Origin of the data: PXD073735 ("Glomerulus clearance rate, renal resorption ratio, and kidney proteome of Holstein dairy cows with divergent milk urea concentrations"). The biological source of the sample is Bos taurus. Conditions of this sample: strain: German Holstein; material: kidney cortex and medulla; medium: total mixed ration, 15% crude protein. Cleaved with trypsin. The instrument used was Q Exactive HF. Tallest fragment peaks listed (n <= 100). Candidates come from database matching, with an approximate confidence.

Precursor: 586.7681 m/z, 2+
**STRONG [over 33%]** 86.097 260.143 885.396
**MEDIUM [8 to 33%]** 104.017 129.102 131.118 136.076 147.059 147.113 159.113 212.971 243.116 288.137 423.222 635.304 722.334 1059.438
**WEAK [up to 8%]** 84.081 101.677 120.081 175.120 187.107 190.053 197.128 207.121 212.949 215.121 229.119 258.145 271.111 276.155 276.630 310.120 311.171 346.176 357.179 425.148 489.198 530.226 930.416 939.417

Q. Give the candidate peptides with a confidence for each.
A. IC[+71.0371]YSPDFEK
Match probability: 0.99

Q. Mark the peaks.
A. Imm-K-NH3 (84.08), Imm-L/I (86.10), Imm-F (120.08), y1-H2O (129.10), Imm-Y (136.08), y1 (147.11), y2-H2O (258.15), a2 (260.14), y2 (276.16), b2 (288.14), y3 (423.22), int C[+71.0371]YS (425.15), int PDFE (489.20), y8 2+ (530.23), y5 (635.30), y6 (722.33), y7 (885.40), y8 (1059.44)

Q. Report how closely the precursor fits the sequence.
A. Calc. m/z 586.7683, error -0.3 ppm.

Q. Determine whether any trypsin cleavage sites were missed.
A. Count: 0.

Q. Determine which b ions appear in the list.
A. b2.